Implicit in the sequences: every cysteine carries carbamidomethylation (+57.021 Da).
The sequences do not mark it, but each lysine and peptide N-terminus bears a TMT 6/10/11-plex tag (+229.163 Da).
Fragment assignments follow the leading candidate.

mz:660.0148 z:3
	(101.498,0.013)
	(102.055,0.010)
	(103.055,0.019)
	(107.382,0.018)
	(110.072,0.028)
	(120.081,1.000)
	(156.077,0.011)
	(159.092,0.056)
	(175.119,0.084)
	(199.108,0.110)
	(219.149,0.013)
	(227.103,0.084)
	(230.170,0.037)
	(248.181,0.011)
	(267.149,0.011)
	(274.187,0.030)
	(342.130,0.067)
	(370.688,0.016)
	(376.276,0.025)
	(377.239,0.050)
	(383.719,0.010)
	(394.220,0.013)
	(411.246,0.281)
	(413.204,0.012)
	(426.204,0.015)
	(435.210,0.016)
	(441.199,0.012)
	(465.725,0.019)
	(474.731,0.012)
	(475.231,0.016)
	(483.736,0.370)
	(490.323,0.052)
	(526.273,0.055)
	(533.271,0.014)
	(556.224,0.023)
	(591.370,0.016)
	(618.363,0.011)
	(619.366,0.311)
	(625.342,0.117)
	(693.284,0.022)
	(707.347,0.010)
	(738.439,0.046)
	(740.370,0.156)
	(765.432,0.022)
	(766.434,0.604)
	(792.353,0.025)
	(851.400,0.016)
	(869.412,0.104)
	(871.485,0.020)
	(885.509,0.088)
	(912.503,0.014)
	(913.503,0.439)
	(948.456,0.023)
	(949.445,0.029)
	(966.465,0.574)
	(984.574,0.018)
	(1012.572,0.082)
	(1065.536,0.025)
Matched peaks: 175.119 [y1+], 274.187 [y2+], 411.246 [y3+], 526.273 [y4+], 625.342 [y5+], 740.370 [y6+], 370.688 [y6++], 869.412 [y7+], 435.210 [y7++], 966.465 [y8+], 483.736 [y8++], 1065.536 [y9+], 533.271 [y9++], 377.239 [b1+], 490.323 [b2+], 619.366 [b3+], 766.434 [b4+], 913.503 [b5+], 1012.572 [b6+], 394.220 [y3-NH3+], 851.400 [y7-H2O+], 426.204 [y7-H2O++], 948.456 [y8-H2O+], 949.445 [y8-NH3+], 474.731 [y8-H2O++], 591.370 [a3+], 738.439 [a4+], 885.509 [a5+], 984.574 [a6+], 199.108 [PE-CO internal], 227.103 [PE internal], 342.130 [PED internal], 441.199 [VPED internal], 556.224 [PEDVD internal], 693.284 [PEDVDH internal], 102.055 [E immonium], 110.072 [H immonium], 120.081 [F immonium], 230.170 [whole tag]
Peptide call: FLEFFVPEDVDHVR (99%)
Modifications: only the fixed ones | Theoretical neutral mass: 1977.0199 Da | Precursor error: +1.3 ppm | Matched intensity: 94% | Cleavages seen: 13 of 13

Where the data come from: Taxon: Oceanidesulfovibrio marinus. Enzyme: trypsin. The instrument was Q Exactive Plus, and the fragmentation method was HCD.